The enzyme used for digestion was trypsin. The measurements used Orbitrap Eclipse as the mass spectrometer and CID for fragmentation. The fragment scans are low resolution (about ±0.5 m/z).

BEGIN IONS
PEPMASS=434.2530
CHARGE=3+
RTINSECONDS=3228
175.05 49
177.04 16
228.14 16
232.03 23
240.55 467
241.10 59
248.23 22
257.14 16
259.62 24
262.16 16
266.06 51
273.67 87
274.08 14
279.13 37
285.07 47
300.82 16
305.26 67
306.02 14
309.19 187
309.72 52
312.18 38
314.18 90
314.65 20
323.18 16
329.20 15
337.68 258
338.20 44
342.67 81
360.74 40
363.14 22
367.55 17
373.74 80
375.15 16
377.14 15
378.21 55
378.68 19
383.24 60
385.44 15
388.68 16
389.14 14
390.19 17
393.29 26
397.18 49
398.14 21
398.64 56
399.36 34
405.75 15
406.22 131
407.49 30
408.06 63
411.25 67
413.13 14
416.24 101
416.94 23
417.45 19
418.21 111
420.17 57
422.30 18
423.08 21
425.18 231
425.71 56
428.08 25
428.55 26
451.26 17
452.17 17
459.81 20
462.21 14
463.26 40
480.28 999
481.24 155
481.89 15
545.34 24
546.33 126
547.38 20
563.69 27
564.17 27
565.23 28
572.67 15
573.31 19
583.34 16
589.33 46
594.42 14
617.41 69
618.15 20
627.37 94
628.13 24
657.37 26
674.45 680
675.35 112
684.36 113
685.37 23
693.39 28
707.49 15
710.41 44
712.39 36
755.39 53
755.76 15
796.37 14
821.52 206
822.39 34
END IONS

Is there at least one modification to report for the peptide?
Yes, as follows: a TMTpro tag on the N-terminus.

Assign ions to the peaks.
175.05 y_1 +R, 312.18 y_2 +H, 383.24 y_3 +A, 480.28 y_4 +P, 240.55 y_4^2, 627.37 y_5 +F, 314.18 y_5^2, 684.36 y_6 +G, 342.67 y_6^2, 755.39 y_7 +A, 378.21 y_7^2, 418.21 b_1 +[TMTpro]-L, 546.33 b_2 +Q, 273.67 b_2^2, 617.41 b_3 +A, 309.19 b_3^2, 674.45 b_4 +G, 337.68 b_4^2, 821.52 b_5 +F, 481.24 y_4 M+1, 547.38 b_2 M+1, 675.35 b_4 M+1, 685.37 y_6 M+1, 822.39 b_5 M+1

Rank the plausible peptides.
[TMTpro]-LQAGFPAHR - almost certain, 99%

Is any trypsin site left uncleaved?
Count: 0.

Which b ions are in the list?
b1, b2, b3, b4 and b5.